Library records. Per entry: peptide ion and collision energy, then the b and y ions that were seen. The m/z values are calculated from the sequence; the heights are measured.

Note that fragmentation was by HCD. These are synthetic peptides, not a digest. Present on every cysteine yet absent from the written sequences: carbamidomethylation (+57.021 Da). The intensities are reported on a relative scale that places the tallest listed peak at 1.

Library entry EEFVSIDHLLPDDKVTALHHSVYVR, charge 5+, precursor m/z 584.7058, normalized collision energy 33
{1281.706, 0.050}(y(11)) {1182.638, 0.100}(y(10)) {1081.590, 0.050}(y(9)) {1010.553, 0.080}(y(8))
{982.042, 0.070}(y(17)++) {925.500, 0.260}(y(16)++) {897.469, 0.330}(y(7)) {868.958, 0.550}(y(15)++)
{838.787, 0.040}(y(22)+++) {828.424, 0.090}(b(22)+++) {820.431, 0.120}(y(14)++) {805.764, 0.210}(y(21)+++)
{776.753, 0.030}(y(20)+++) {762.918, 0.150}(y(13)++) {760.410, 0.750}(y(6)) {739.059, 0.110}(y(19)+++)
{705.404, 0.140}(y(12)++) {700.716, 0.100}(y(18)+++) {641.357, 0.770}(y(11)++) {623.351, 1.000}(y(5))
{617.336, 0.110}(y(16)+++) {591.823, 0.960}(y(10)++) {579.641, 0.410}(y(15)+++) {547.290, 0.030}(y(14)+++)
{541.299, 0.220}(y(9)++) {536.319, 0.250}(y(4)) {508.948, 0.340}(y(13)+++) {505.780, 0.110}(y(8)++)
{470.605, 0.120}(y(12)+++) {449.238, 0.380}(y(7)++) {437.251, 0.130}(y(3)) {406.161, 0.030}(b(3))
{380.709, 0.680}(y(6)++) {274.187, 0.050}(y(2)) {259.092, 0.220}(b(2)) {175.119, 0.300}(y(1))

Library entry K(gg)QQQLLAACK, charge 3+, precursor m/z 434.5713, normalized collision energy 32
{853.489, 0.010}(b(6)) {803.444, 0.020}(y(7)) {740.405, 0.200}(b(5)) {675.386, 0.140}(y(6))
{627.321, 0.470}(b(4)) {562.302, 0.730}(y(5)) {499.262, 0.250}(b(3)) {449.218, 1.000}(y(4))
{378.181, 0.430}(y(3)) {371.204, 0.200}(b(2)) {370.706, 0.010}(b(5)++) {314.164, 0.080}(b(4)++)
{307.143, 0.560}(y(2)) {281.655, 0.030}(y(5)++) {250.135, 0.080}(b(3)++) {225.112, 0.020}(y(4)++)
{147.113, 0.120}(y(1))

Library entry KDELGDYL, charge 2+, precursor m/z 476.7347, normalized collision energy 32
{821.368, 0.330}(b(7)) {658.304, 1.000}(b(6)) {543.277, 0.150}(b(5)) {486.256, 0.180}(b(4))
{467.214, 0.010}(y(4)) {373.172, 0.120}(b(3)) {295.165, 0.280}(y(2)) {244.129, 0.180}(b(2))
{132.102, 0.990}(y(1))

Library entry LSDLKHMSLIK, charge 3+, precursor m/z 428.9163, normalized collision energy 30
{1025.545, 0.130}(b(9)) {912.461, 0.230}(b(8)) {856.507, 0.160}(y(7)) {728.412, 0.620}(y(6))
{591.353, 0.210}(y(5)) {586.329, 1.000}(y(10)++) {542.813, 0.290}(y(9)++) {485.299, 0.460}(y(8)++)
{460.313, 0.230}(y(4)) {456.734, 0.070}(b(8)++) {428.757, 0.470}(y(7)++) {364.710, 0.080}(y(6)++)
{260.197, 0.320}(y(2)) {201.123, 0.670}(b(2)) {187.144, 0.030}(y(3)++) {147.113, 0.990}(y(1))

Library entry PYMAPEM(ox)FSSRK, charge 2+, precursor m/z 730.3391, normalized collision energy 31
{1362.618, 0.070}(y(11)) {1199.555, 0.350}(y(10)) {1068.514, 0.370}(y(9)) {997.477, 0.930}(y(8))
{900.424, 0.040}(y(7)) {771.382, 0.060}(y(6)) {689.296, 0.030}(b(6)) {681.813, 0.130}(y(11)++)
{657.286, 0.030}(b(11)++) {624.346, 0.070}(y(5)) {600.281, 0.120}(y(10)++) {560.254, 0.030}(b(5))
{534.761, 0.160}(y(9)++) {499.242, 0.270}(y(8)++) {477.278, 0.040}(y(4)) {463.201, 0.340}(b(4))
{392.164, 0.660}(b(3)) {261.123, 1.000}(b(2)) {147.113, 0.050}(y(1))

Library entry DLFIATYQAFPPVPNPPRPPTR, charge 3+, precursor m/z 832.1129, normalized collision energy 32
{1324.748, 0.030}(y(12)) {1227.696, 0.020}(y(11)) {1133.610, 0.060}(y(20)++) {1060.076, 0.100}(y(19)++)
{1031.574, 0.080}(y(9)) {1023.515, 0.030}(b(9)) {1003.534, 0.340}(y(18)++) {968.015, 0.250}(y(17)++)
{917.492, 0.210}(y(16)++) {835.960, 0.240}(y(15)++) {820.479, 0.040}(y(7)) {771.931, 0.260}(y(14)++)
{736.412, 0.340}(y(13)++) {662.878, 1.000}(y(12)++) {661.356, 0.030}(b(6)) {614.352, 0.070}(y(11)++)
{560.308, 0.040}(b(5)) {516.291, 0.230}(y(9)++) {489.271, 0.070}(b(4)) {470.272, 0.070}(y(4))
{410.743, 0.060}(y(7)++) {376.187, 0.250}(b(3)) {229.118, 0.190}(b(2)) {175.119, 0.040}(y(1))

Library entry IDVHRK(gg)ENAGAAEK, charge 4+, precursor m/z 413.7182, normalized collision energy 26
{688.855, 0.040}(b(12)++) {662.839, 0.080}(y(11)++) {660.331, 0.030}(y(7)) {653.337, 0.080}(b(11)++)
{617.818, 0.180}(b(10)++) {594.310, 0.040}(y(10)++) {589.307, 0.120}(b(9)++) {553.789, 0.130}(b(8)++)
{546.288, 0.050}(y(6)) {513.594, 1.000}(y(13)+++) {502.587, 0.010}(b(13)+++) {496.767, 0.030}(b(7)++)
{475.251, 0.570}(y(5)) {465.246, 0.020}(b(4)) {442.229, 0.120}(y(11)+++) {418.230, 0.280}(y(4))
{412.214, 0.050}(b(10)+++) {393.207, 0.070}(b(9)+++) {369.528, 0.020}(b(8)+++) {347.193, 0.330}(y(3))
{276.155, 0.090}(y(2)) {273.648, 0.020}(y(6)++) {238.129, 0.030}(y(5)++) {229.118, 0.080}(b(2))
{209.618, 0.040}(y(4)++) {174.100, 0.040}(y(3)++) {147.113, 0.130}(y(1))

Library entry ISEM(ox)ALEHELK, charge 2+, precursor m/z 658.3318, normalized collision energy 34
{1202.572, 0.280}(y(10)) {1115.540, 0.180}(y(9)) {1056.467, 0.210}(b(9)) {986.498, 0.350}(y(8))
{839.462, 1.000}(y(7)) {790.365, 0.130}(b(7)) {768.425, 0.640}(y(6)) {661.323, 0.050}(b(6))
{655.341, 0.690}(y(5)) {601.790, 0.520}(y(10)++) {558.274, 0.110}(y(9)++) {548.238, 0.160}(b(5))
{526.298, 0.910}(y(4)) {493.752, 0.300}(y(8)++) {477.201, 0.050}(b(4)) {389.239, 0.260}(y(3))
{330.166, 0.130}(b(3)) {260.197, 0.600}(y(2)) {201.123, 0.410}(b(2)) {147.113, 0.680}(y(1))

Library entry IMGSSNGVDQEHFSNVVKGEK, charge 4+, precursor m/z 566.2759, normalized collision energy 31
{1144.611, 0.090}(y(10)) {1009.482, 0.160}(y(19)++) {1007.552, 0.080}(y(9)) {980.972, 0.070}(y(18)++)
{937.456, 0.270}(y(17)++) {893.940, 0.360}(y(16)++) {860.484, 0.120}(y(8)) {836.918, 0.700}(y(15)++)
{808.407, 0.210}(y(14)++) {773.452, 0.070}(y(7)) {758.873, 1.000}(y(13)++) {701.360, 0.220}(y(12)++)
{659.409, 0.060}(y(6)) {596.295, 0.060}(y(16)+++) {572.809, 0.280}(y(10)++) {560.340, 0.280}(y(5))
{506.251, 0.030}(y(13)+++) {504.280, 0.070}(y(9)++) {461.272, 0.260}(y(4)) {333.177, 0.290}(y(3))
{302.153, 0.080}(b(3)) {245.132, 0.350}(b(2)) {147.113, 0.590}(y(1))